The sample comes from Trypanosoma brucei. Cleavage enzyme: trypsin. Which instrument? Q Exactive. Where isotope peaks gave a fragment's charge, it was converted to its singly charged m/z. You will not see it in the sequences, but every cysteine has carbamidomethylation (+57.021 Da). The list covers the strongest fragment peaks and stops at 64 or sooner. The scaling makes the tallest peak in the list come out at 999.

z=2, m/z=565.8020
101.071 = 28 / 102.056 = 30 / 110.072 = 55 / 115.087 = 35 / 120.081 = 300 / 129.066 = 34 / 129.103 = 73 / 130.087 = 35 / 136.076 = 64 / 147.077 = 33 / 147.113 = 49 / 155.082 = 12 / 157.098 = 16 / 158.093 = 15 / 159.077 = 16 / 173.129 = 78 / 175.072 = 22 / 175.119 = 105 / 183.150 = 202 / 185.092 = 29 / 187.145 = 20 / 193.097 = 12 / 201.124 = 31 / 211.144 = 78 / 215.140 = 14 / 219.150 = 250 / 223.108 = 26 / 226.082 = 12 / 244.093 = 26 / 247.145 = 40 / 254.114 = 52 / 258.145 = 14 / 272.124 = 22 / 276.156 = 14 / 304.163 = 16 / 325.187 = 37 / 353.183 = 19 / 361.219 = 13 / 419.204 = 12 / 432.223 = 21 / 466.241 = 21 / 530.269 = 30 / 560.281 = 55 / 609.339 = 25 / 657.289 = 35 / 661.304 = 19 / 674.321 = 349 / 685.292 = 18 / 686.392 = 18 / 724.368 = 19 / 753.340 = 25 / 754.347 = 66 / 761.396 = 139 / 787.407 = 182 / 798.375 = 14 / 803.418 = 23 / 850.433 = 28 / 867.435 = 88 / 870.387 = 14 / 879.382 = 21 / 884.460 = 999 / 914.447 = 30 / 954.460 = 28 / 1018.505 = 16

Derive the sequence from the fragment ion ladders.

Neutral mass 1129.589 Da (precursor m/z 565.8020, 2+).

Series: y; read from: C-terminus; start: water plus a proton (19.018):
y1 175.119: +156.101 = R
y2 304.163: +129.044 = E
y3 432.223: +128.060 = Q
y4 560.281: +128.058 = Q
y5 674.321: +114.040 = N
y6 787.407: +113.086 = L/I
y7 884.460: +97.053 = P
Difference between MH+ and the last y ion: 246.14 = a mass that would fit F + V

Result: [246.14 Da]PLNQQER, incomplete where a mass is shown. Leu and Ile weigh the same, so both are written L.

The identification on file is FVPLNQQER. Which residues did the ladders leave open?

- FV: calculated 246.137, observed 246.14
Its calculated mass is 1129.588 Da, and the precursor gives 1129.589.

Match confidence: 99%
Peak labels: {"y7": 884.46, "y5": 674.32, "F immonium": 120.08, "a2": 219.15, "internal PL-CO": 183.15, "y6": 787.41, "y1": 175.12, "y7-NH3": 867.44, "internal PL": 211.14, "y4": 560.28, "b2": 247.15, "internal PLN": 325.19, "E immonium": 102.06, "Q immonium": 101.07, "y3": 432.22, "y2": 304.16, "y1-NH3": 158.09}